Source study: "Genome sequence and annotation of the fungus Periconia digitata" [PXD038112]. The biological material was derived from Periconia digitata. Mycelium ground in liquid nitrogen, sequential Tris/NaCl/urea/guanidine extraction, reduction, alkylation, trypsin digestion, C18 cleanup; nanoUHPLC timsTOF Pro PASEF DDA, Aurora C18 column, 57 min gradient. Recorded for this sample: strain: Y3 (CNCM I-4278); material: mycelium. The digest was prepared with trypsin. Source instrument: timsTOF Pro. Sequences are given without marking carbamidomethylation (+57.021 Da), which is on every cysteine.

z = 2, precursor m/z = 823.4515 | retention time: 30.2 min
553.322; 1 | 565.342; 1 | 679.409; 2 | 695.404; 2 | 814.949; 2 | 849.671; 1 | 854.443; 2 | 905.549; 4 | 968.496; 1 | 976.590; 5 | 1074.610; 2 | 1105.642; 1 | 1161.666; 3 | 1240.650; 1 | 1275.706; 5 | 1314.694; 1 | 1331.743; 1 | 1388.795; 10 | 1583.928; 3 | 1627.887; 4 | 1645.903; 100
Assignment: AWINGQALINHLPAK (secure)
Modifications: none
Intensity explained: 87%
Backbone bonds with an ion: 7 of 14
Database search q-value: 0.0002
From protein: HD domain-containing protein (PDIGIT_LOCUS2533, A0A9W4XI99)
Residues: 45-59
Organism: Periconia digitata
Neutral mass: 1644.888 Da
Ions assigned:
565.34 → y5
814.95 → p-NH3²⁺
854.44 → b8
905.55 → y8
976.59 → y9
1161.67 → y11
1275.71 → y12
1314.69 → b12-NH3
1388.80 → y13
1645.90 → p